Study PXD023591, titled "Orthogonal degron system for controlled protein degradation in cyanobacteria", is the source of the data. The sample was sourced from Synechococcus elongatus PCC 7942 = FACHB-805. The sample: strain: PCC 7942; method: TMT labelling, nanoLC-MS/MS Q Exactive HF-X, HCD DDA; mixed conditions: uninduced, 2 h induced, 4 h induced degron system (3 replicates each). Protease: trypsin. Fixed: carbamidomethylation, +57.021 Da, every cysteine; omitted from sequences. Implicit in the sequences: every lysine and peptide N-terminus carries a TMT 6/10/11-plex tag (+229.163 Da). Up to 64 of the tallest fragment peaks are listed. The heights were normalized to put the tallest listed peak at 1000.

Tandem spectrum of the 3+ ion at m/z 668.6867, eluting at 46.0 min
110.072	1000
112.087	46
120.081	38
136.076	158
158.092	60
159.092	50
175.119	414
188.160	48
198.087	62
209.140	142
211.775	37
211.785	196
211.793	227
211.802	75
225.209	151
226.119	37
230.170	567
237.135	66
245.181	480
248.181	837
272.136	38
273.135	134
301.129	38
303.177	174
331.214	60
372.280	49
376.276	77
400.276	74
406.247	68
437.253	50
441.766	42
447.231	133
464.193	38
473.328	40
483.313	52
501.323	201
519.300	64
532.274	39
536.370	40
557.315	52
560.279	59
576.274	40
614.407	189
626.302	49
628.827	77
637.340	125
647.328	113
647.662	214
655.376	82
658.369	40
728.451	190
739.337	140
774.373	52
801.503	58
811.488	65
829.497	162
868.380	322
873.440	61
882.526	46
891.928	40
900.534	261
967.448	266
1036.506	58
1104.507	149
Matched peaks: 110.07 -> immonium H, 112.09 -> immonium R-NH3, 136.08 -> immonium Y, 158.09 -> y1-NH3, 175.12 -> y1, 209.14 -> HV-CO internal, 230.17 -> cleaved tag, 237.14 -> HV internal, 272.14 -> y2-NH3, 372.28 -> a2, 400.28 -> b2, 447.23 -> y4, 473.33 -> a3, 483.31 -> b3-H2O, 501.32 -> b3, 519.30 -> b8++, 576.27 -> y5, 614.41 -> b4, 728.45 -> b5, 739.34 -> y6, 801.50 -> a6, 811.49 -> b6-H2O, 829.50 -> b6, 868.38 -> y7, 882.53 -> b7-H2O, 900.53 -> b7, 967.45 -> y8, 1104.51 -> y9
Suggested sequence: GITINTAHVEYETGNR (prob. 99%)
Modifications: only the fixed ones | Elemental formula: C83[13C]4H139N24[15N]O29 | Calculated monoisotopic mass: 2003.0275 Da | Bond coverage: 12 of 15 | Protein's organism: Synechococcus elongatus | Precursor neutral mass: 2003.038 Da